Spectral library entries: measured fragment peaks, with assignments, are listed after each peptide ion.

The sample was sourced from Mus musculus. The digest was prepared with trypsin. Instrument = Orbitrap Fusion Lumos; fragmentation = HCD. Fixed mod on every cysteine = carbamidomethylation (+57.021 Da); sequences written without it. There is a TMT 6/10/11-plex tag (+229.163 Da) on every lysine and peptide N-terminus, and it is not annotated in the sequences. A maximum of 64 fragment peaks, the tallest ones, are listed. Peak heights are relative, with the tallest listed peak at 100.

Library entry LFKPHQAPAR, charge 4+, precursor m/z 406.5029
110.071 20 H immonium
112.087 5 R-NH3 immonium
120.081 14 F immonium
141.102 8 int. AP-CO
153.110 6
154.107 7
155.082 5
155.117 5
158.092 6 y1-NH3
169.097 8 int. AP
172.108 6 y3^2
173.150 7
175.119 27 y1
175.156 5
178.226 9
186.124 4
186.153 4
188.160 5
207.124 7 int. PH-CO
208.108 9
229.130 7 y2-NH3
229.167 5
230.170 100 cleaved tag
235.119 6 int. PH
246.156 7 y2
247.197 7
248.181 8
273.212 4
307.180 5
313.244 6
315.260 9 a1
326.182 16 y3-NH3
329.690 4
330.271 6
343.209 27 y3
343.254 30 b1
376.276 14
386.260 6
392.794 5
397.220 5 y4-NH3
409.795 4
410.297 47
414.246 23 y4
423.793 7
424.294 88 b3^2
447.313 6
462.327 4 a2
472.820 6 b4^2
490.323 13 b2
505.333 4 int. FK
507.349 6
524.294 4
525.278 8 y5-NH3
527.353 18
541.350 9 b5^2
542.305 14 y5
546.381 3
618.420 3
662.460 4
679.362 4 y6
690.454 4
691.456 4
693.464 4
776.416 4 y7
Estimated confidence: secure

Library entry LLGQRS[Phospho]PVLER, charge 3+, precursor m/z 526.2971
112.087 4 R-NH3 immonium
115.087 4
116.071 4
158.092 4 y1-NH3
169.134 4 int. PV-CO
175.119 33 y1
178.222 20
197.128 4 int. PV
198.135 4
230.170 32 cleaved tag
248.181 3
269.125 3
287.135 4 y2-NH3
304.162 4 y2
315.259 6 a1
343.254 15 b1
344.213 4
376.276 3
385.266 5
399.263 16 b5^2
400.219 4 y3-NH3
408.268 4
417.246 9 y3
419.777 4
425.261 3
428.782 9
433.774 35 b6-H3PO4^2
442.779 6
456.338 12 b2
457.297 4
468.765 7
482.762 4 b6^2
487.635 7
493.638 69 precursor-H3PO4^3
498.324 3
499.642 100
513.360 12 b3
516.314 5 y4
517.837 8
530.387 8
531.835 6 b8-H3PO4^2
540.840 6
566.826 4
580.823 4 b8^2
588.377 5 b9-H3PO4^2
597.382 5
613.367 48 y5
613.425 4 a4
638.900 4
641.418 11 b4
647.906 5
652.896 5 b10-H3PO4^2
658.445 8
660.891 5
661.390 15
661.900 12
662.894 4
669.896 5
670.395 13
682.388 12 y6-H3PO4
700.399 6
709.413 3
780.492 3 b5-NH3
1006.540 4
Estimated confidence: secure

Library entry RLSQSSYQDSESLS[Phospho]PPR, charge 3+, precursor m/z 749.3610
110.071 10
136.076 24 Y immonium
167.081 9
173.150 9
175.119 27 y1
178.225 49
217.082 11 int. SE
230.170 100 cleaved tag
247.197 8
248.181 42
255.145 14 y2-NH3
272.172 11 y2
301.208 7
313.244 7
343.729 9
344.250 7
369.225 44 y3
376.276 28
387.245 13
421.756 8
430.762 17
444.759 15 b6^2
461.256 8
473.329 15
490.320 17
512.294 16
526.292 12 b7^2
534.804 9
576.323 13
590.320 17 b8^2
598.834 8
603.367 7
611.841 7
616.984 9
638.364 30 y6-H3PO4
639.318 8 b9-NH3^2
647.835 55 b9^2
659.347 7
668.352 10
682.345 11 b10-H2O^2
691.349 9 b10^2
699.924 7
700.426 14
710.704 15
711.027 19
716.705 44 precursor-H3PO4^3
741.876 8
746.868 7 b11-H2O^2
755.872 21 b11^2
767.409 15 y7-H3PO4
784.456 9 b5-NH3
790.382 8 b12-H2O^2
799.387 9 b12^2
821.385 9
854.439 34 y8-H3PO4
860.516 9 a6
888.512 11 b6
969.465 35 y9-H3PO4
995.500 9
1023.580 16 a7
1051.578 7 b7
1080.499 11
1097.522 15 y10-H3PO4
1294.659 7 b9
Estimated confidence: probable
Not ruled out: RLSQSSYQDSES[Phospho]LSPPR [outside chance]

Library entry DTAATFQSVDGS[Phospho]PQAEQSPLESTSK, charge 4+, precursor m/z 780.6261
120.081 56 F immonium
167.081 11 int. SP-H2O
171.076 7
178.225 35
183.149 27 int. PL-CO
185.092 6 int. SP
196.108 8
198.087 14 int. QS-H2O
211.144 22 int. PL
216.098 8 int. QS
224.103 7
226.118 20 int. PQ
230.170 41 cleaved tag
248.181 10
276.134 15 int. FQ
278.113 7
295.140 12
297.155 9 int. PQA
336.181 10
340.186 14 int. PLE
345.155 7
345.197 8 b1
352.162 8
366.178 6
376.276 52 y1
395.718 9
409.716 10
426.198 8 int. PQAE
446.245 12 b2
463.308 74 y2
496.288 9
517.282 25 b3
517.762 10
538.225 6
546.346 6 y3-H2O
564.355 38 y3
588.319 62 b4
615.367 14
633.377 6 y4-H2O
645.340 11
651.388 68 y4
661.372 7 a5
667.268 10
671.356 49 b5-H2O
689.367 100 b5
748.411 9
756.698 15
762.419 9 y5-H2O
818.425 14 b6-H2O
836.435 27 b6
853.461 8
893.513 11 y6
964.492 25 b7
990.567 41 y7
1033.515 24 b8-H2O
1051.525 15 b8
1077.598 19 y8
1132.583 8 b9-H2O
1133.587 9 b9-H2O 13C
1150.594 12 b9
1265.616 12 b10
1335.706 9
1391.661 7 b12-H3PO4
1392.664 8 b12-H3PO4 13C
Estimated confidence: probable
Not ruled out: DTAATFQSVDGSPQAEQS[Phospho]PLESTSK [outside chance]

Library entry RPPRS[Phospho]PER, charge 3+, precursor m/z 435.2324
112.087 36 R-NH3 immonium
115.087 26
116.071 8
157.108 8 y1-H2O
158.092 13 y1-NH3
173.150 8
175.119 99 y1
193.639 9 b1^2
227.103 7
230.170 35 cleaved tag
247.197 13
269.124 7
286.151 6 y2-H2O
309.192 11
338.727 9
341.208 7
344.250 41
346.232 10
347.732 42
360.230 19 b4-NH3^2
368.743 11 b4^2
369.245 51
373.237 11
382.242 7
382.563 10
386.271 19 b1
387.567 8
388.567 73
389.748 16
391.223 7
393.242 7
394.570 38
394.740 24
396.898 73
401.215 48 y3
402.574 44 precursor-H3PO4^3
402.903 100
403.254 10 b5-H3PO4^2
403.746 24
408.577 48
410.725 10 y7-H3PO4^2
411.218 6
419.730 11
453.209 7
470.236 27 y4-H3PO4
488.247 12
493.791 13
502.796 24
505.287 8
507.788 8
511.309 12
512.809 10
516.793 36
517.783 7
525.307 38
526.296 7
533.820 38
580.377 10 b3
664.342 11
681.368 15
778.421 14
803.416 7
820.444 7 y7-H3PO4
821.430 8
Estimated confidence: secure

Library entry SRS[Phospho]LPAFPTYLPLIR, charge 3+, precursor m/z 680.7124
110.071 9
120.081 46 F immonium
136.076 23 Y immonium
169.097 8 int. PA
171.113 14 int. PT-CO
175.119 32 y1
178.225 47
181.097 11 int. PT-H2O
183.149 12 int. LP-CO
199.108 9 int. PT
211.144 20 int. LP
230.170 41 cleaved tag
237.155 26 b2^2
248.181 12
266.674 11
271.176 14 y2-NH3
271.666 100 b3-H3PO4^2
306.657 14
314.211 19
320.655 26 b3^2
324.229 10 int. LPL
328.208 52 b4-H3PO4^2
344.161 14 int. PTY-H2O
362.171 11 int. PTY
376.276 17
398.256 17
421.259 9
431.282 9
447.245 11
461.242 18 b6^2
471.790 19
473.303 18 b2
480.795 28
481.314 21 y4-NH3
485.788 9 b7-H3PO4^2
495.295 9
498.340 43 y4
520.779 20
525.299 9
534.776 10 b7^2
542.325 16 b3-H3PO4
552.066 13
584.838 9 b9-H3PO4^2
611.425 21 y5
624.820 9 b9-H2O^2
638.383 18
648.389 19
654.393 34
655.409 9 b4-H3PO4
673.374 9
774.488 29 y6
786.458 8
787.458 14
813.513 9
823.500 13 b6-H3PO4
875.535 47 y7
942.573 21
960.581 9
970.569 10 b7-H3PO4
972.588 92 y8
1119.655 12 y9
1120.659 13 y9 13C
1287.746 27 y11
1288.748 33 y11 13C
Estimated confidence: secure